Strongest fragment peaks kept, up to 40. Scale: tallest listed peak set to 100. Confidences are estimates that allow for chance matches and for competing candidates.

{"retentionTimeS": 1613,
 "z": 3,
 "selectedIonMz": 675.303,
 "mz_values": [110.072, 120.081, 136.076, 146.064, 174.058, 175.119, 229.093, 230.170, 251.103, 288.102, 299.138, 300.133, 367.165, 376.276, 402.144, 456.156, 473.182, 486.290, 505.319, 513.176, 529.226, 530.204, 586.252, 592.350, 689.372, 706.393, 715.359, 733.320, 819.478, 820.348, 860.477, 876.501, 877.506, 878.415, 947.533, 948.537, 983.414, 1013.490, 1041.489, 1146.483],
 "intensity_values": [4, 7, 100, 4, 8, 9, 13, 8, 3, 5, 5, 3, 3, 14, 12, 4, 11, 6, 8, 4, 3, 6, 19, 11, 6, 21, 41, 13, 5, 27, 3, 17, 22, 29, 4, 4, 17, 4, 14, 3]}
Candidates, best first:
  [+229.1629]-GAQGGDYYYSFGGC[+57.0215]HR, confident
Modifications: a TMT 6/10/11-plex tag on the N-terminus and carbamidomethylation on C14
Formula: C86[13C]4H123N24[15N]O27S
Explained intensity: 62%
Cleavages seen: 9 of 15
Protein match: Sulfiredoxin-1 (Srxn1, Q7TP44)
Order not fixed by the main ion series: G1-Q3, G4-D6, G13-H15
Fragment matches: 110.072 imm H, 120.081 imm F, 136.076 imm Y, 175.119 y1, 230.170 intact tag, 251.103 internal YS, 367.165 y6^2+, 486.290 b3, 529.226 y4, 586.252 y5, 715.359 b6, 733.320 y6, 820.348 y7, 878.415 b7, 983.414 y8, 1013.490 a8, 1041.489 b8, 1146.483 y9

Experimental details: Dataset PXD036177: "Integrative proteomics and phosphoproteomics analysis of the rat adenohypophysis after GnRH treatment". Organism of origin: Rattus norvegicus. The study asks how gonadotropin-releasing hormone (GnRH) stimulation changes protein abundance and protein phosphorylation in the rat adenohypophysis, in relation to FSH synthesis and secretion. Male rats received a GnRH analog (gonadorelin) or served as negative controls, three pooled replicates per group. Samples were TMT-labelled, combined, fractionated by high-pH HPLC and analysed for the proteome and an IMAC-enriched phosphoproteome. Sample details: material: adenohypophysis; multiplexed conditions: negative control and GnRH (gonadorelin) treated. The digestion used trypsin. Mass spectrometer Q Exactive HF, fragmentation HCD.